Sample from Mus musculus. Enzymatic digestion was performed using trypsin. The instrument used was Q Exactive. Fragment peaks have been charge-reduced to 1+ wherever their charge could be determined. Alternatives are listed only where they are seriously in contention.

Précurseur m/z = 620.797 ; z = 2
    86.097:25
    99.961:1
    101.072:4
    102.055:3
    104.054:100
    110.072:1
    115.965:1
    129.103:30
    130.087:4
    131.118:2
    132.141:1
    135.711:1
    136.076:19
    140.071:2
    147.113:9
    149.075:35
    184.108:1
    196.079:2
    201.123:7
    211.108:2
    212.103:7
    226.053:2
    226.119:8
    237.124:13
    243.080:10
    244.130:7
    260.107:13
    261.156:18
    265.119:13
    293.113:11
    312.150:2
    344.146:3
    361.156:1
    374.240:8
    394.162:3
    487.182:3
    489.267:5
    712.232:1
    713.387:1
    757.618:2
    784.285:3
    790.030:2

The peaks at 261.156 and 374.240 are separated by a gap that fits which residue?
Difference 113.084, in line with leucine or isoleucine (L/I) (residue mass 113.084).

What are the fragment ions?
104.054 M immonium | 129.103 y_1-H2O | 86.097 L/I immonium | 136.076 Y immonium | 261.156 y_2 | 260.107 b_2 | 237.124 internal TY-CO | 265.119 internal TY | 293.113 internal YE | 243.080 b_2-NH3 | 147.113 y_1 | 374.240 y_3 | 244.130 y_2-NH3 | 489.267 y_4 | 101.072 Q immonium | 130.087 y_1-NH3 | 394.162 internal TYE | 102.055 E immonium | 344.146 internal EVD | 361.156 b_3

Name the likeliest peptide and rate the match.
MQTYEVDLNK
Probability correct: 0.99

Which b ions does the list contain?
b2 and b3.

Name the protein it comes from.
Succinate dehydrogenase [ubiquinone] iron-sulfur subunit, mitochondrial (Sdhb, Q9CQA3), residues 60 to 69.